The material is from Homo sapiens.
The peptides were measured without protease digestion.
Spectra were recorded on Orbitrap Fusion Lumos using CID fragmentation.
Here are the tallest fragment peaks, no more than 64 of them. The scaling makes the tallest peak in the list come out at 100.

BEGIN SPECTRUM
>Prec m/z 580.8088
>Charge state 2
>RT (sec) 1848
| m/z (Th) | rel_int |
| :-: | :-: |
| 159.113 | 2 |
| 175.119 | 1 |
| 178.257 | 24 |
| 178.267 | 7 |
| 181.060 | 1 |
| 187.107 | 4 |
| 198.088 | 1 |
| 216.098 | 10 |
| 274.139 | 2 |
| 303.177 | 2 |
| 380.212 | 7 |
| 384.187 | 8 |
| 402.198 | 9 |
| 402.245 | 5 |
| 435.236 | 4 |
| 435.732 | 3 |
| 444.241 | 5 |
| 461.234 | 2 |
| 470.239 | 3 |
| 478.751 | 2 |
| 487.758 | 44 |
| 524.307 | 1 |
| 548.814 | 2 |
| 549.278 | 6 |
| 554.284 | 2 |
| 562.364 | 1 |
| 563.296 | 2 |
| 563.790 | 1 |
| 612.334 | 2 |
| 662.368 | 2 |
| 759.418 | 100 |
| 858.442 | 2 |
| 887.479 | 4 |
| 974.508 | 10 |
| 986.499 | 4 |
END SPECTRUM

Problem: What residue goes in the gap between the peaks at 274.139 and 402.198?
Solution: Taking the difference yields 128.059, in agreement with glutamine (Q), residue mass 128.059.

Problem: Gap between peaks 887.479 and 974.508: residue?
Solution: Gap of 87.029 observed, consistent with residue mass 87.032 for serine (S).

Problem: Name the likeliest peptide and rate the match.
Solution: SVSQPIM[+15.9949]VQR (0.99)

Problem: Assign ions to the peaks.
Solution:
175.119: y1
303.177: y2
402.245: y3
549.278: y4
662.368: y5
759.418: y6
380.212: y6^2+
887.479: y7
444.241: y7^2+
974.508: y8
487.758: y8^2+
187.107: b2
274.139: b3
402.198: b4
612.334: b6
858.442: b8
986.499: b9
435.732: y7-17^2+
478.751: y8-18^2+
384.187: b4-18
159.113: a2
198.088: int(SQ-18)
216.098: int(SQ)

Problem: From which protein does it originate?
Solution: Pumilio homolog 1 (PUM1, Q14671), residues 183 to 192.

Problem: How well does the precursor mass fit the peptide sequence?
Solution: The calculated m/z comes out at 580.8082, for an error of +1.0 ppm.

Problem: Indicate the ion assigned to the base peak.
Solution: The peak at m/z 759.418 comes from y6, that is, the last 6 residues (PIMVQR), charge 1+.

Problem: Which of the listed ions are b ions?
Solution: b2, b3, b4, b6, b8 and b9.